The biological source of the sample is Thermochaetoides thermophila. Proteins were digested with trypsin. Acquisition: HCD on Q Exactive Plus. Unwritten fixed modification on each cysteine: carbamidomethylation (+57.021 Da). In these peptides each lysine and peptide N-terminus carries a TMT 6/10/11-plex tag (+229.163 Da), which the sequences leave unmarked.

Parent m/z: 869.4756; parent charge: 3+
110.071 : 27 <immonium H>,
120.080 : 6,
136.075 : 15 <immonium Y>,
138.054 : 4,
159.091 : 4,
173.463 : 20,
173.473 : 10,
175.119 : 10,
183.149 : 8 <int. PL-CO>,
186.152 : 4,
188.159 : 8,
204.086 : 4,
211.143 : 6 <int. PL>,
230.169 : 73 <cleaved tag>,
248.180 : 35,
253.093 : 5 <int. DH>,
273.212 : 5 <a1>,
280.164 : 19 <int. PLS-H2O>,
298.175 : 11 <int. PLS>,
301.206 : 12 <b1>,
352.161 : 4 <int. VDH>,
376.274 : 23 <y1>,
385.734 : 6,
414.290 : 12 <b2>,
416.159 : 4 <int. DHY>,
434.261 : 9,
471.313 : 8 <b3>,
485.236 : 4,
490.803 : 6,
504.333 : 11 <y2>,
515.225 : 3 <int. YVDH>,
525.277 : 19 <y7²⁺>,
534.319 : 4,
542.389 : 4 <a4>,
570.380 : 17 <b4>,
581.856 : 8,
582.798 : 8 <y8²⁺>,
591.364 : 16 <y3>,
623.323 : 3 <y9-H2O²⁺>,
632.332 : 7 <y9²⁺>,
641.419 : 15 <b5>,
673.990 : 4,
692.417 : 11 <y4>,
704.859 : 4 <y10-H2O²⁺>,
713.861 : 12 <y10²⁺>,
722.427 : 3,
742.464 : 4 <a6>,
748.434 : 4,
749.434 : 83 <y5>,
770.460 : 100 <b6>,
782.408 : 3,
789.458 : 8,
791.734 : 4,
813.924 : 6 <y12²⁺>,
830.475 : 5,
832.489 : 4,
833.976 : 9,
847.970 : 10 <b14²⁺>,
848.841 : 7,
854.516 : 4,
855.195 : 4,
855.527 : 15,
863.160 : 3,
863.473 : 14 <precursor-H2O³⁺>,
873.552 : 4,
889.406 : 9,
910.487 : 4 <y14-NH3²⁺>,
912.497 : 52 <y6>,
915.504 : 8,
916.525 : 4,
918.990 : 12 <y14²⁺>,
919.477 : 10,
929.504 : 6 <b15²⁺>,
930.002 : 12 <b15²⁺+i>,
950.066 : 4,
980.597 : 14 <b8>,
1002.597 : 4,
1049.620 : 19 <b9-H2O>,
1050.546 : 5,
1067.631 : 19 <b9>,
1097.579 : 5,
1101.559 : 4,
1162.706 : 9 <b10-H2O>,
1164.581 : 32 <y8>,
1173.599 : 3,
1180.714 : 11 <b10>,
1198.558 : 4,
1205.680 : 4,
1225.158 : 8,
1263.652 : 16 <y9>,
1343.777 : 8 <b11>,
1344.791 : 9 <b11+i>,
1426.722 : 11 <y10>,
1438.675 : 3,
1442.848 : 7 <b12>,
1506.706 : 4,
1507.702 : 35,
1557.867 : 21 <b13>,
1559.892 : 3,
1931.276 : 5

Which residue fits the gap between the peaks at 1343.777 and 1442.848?
The residue mass of valine (V) is 99.068, which matches the gap of 99.071.

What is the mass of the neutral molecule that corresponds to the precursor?
2605.405 Da; that is (m/z − 1.00728) times 3.

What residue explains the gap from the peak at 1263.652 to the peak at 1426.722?
The observed gap, 163.070, agrees with the residue mass of tyrosine (Y), 163.063.

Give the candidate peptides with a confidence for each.
AIGVAEPLSIYVDHYGTSQK [99%]

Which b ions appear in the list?
b1, b2, b3, b4, b5, b6, b8, b9, b10, b11, b12, b13, b14 and b15.

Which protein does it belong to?
S-adenosylmethionine synthase (CTHT_0009260, G0S098, Chaetomium thermophilum), residues 324 to 343.

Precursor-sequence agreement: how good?
The deviation from the calculated m/z of 869.4792 is -4.1 ppm.

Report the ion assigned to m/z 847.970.
m/z 847.970 is labelled b14²⁺, which refers to the first 14 residues (AIGVAEPLSIYVDH), charge 2+.